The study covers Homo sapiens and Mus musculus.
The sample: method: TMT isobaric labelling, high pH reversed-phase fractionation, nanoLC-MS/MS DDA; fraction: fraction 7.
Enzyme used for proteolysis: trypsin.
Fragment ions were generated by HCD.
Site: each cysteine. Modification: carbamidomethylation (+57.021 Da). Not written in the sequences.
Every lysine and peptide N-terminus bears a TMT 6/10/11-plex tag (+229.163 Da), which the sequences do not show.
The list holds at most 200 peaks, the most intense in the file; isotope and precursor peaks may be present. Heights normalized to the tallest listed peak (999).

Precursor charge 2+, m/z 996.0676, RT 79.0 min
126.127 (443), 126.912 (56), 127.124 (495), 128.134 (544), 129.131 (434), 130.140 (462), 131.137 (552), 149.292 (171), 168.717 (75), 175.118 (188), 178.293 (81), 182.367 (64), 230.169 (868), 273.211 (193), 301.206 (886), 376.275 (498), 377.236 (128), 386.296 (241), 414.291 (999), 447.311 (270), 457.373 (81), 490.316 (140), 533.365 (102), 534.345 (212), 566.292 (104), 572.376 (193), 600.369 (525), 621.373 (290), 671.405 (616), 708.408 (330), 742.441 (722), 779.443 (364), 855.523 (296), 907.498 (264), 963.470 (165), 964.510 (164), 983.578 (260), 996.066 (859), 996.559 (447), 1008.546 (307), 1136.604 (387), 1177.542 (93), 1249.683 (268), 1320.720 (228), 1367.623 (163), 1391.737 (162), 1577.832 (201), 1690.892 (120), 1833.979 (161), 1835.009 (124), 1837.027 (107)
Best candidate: AIWAALQTQASSSAK - firm, 99%
Mods: only the fixed ones; Molecular formula: C83[13C]8H149N21[15N]2O26; Monoisotopic mass: 1990.1253 Da; Mass error: -2.3 ppm; Bond coverage: 14 of 14; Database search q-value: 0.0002; Observed mass: 1990.121 Da; Residues whose order the peaks leave open: none
Fragment ions: 376.275 -> y1, 447.311 -> y2, 534.345 -> y3, 621.373 -> y4, 708.408 -> y5, 779.443 -> y6, 907.498 -> y7, 1008.546 -> y8, 1136.604 -> y9, 1249.683 -> y10, 1320.720 -> y11, 1577.832 -> y13, 301.206 -> b1, 414.291 -> b2, 600.369 -> b3, 671.405 -> b4, 742.441 -> b5, 855.523 -> b6, 983.578 -> b7, 273.211 -> a1, 386.296 -> a2, 572.376 -> a3, 996.066 -> p^2, 230.169 -> whole tag, 126.127 -> tag reporter, 127.124 -> tag reporter, 128.134 -> tag reporter, 129.131 -> tag reporter, 130.140 -> tag reporter, 131.137 -> tag reporter